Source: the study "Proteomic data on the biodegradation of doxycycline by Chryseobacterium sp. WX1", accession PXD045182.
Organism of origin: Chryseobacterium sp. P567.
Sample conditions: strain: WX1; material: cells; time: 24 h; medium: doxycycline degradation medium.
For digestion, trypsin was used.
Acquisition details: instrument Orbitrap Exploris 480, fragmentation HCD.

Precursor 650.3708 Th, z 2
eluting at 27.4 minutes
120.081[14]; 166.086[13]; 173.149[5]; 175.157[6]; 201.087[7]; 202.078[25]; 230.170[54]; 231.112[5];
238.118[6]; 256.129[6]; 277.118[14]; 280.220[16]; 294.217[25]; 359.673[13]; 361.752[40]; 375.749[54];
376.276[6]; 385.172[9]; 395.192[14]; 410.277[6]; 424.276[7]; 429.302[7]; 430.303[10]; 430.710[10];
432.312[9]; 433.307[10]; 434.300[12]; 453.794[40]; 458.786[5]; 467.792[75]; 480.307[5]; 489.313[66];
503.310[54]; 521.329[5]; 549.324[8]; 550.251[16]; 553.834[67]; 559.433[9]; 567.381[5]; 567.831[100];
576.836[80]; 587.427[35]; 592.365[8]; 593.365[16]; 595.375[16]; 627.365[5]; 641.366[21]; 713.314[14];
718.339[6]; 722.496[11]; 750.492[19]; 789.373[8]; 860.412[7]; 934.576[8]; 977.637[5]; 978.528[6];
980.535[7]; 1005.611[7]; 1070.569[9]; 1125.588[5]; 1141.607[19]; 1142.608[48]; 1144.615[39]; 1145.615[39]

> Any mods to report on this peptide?
Yes. Mods: a TMT 6/10/11-plex tag on the N-terminus and a TMT 6/10/11-plex tag on K1.

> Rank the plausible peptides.
[+229.1629]-K[+229.1629]YPSAEF [95%]

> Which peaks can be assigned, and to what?
y1 = 166.09, y5 = 550.25, y6 = 713.31, b1 = 587.43, b2 = 750.49, b4 = 934.58, b4++ = 467.79, b5 = 1005.61, b5++ = 503.31, b6++ = 567.83, y2-H2O = 277.12, b4-H2O++ = 458.79, a1 = 559.43, a2 = 722.50, parent-H2O++ = 641.37, internal PSA-H2O = 238.12, internal PSA = 256.13, internal PSAE = 385.17, imm. F = 120.08, whole tag = 230.17

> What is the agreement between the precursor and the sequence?
Theory gives m/z 650.3711; the error is then -0.5 ppm.